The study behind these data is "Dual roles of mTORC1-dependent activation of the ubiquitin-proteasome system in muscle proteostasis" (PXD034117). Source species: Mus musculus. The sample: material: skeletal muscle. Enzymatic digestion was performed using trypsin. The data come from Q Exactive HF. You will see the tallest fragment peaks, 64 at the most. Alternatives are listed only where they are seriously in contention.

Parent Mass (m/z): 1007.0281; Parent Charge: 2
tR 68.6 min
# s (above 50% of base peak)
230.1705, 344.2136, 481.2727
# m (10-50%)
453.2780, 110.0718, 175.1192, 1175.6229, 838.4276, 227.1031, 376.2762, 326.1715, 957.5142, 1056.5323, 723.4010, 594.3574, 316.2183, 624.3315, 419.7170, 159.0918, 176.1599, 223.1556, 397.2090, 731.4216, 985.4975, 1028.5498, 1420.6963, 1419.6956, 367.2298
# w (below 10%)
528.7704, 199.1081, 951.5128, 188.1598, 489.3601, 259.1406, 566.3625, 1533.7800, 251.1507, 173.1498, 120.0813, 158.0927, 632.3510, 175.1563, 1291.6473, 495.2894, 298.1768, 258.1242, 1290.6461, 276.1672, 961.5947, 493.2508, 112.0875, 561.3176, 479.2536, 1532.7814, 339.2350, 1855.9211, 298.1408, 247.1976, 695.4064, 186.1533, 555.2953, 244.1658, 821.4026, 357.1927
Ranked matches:
- (tmt)-NHIEDFAPEVAWVTR (99%)
PTMs: a TMT 6/10/11-plex tag on the N-terminus; Calculated mass: 2012.0319 Da; Explained intensity: 80%; Backbone bonds with an ion: 12 of 14; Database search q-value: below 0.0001; Taxon: Mus musculus; Measured neutral mass: 2012.042 Da; Order taken from the database: P8-E9, W12-V13
Peak labels: 110.0718: H immonium; 112.0875: R-NH3 immonium; 120.0813: F immonium; 158.0927: y1-NH3; 159.0918: W immonium; 175.1192: y1; 199.1081: internal PE-CO; 223.1556: internal HI-CO; 227.1031: internal PE; 230.1705: tag ion; 251.1507: internal HI; 258.1242: internal AW; 259.1406: y2-NH3; 276.1672: y2; 298.1408: internal APE; 316.2183: a1; 326.1715: internal PEV; 344.2136: b1; 357.1927: internal VAW; 397.2090: internal APEV; 453.2780: a2; 481.2727: b2; 528.7704: b7++; 561.3176: y4; 566.3625: a3; 594.3574: b3; 632.3510: y5; 695.4064: a4; 723.4010: b4; 731.4216: y6; 821.4026: b5-NH3; 838.4276: b5; 957.5142: y8; 985.4975: b6; 1028.5498: y9; 1056.5323: b7; 1175.6229: y10; 1290.6461: y11; 1291.6473: y11 isotope; 1419.6956: y12; 1420.6963: y12 isotope; 1532.7814: y13; 1533.7800: y13 isotope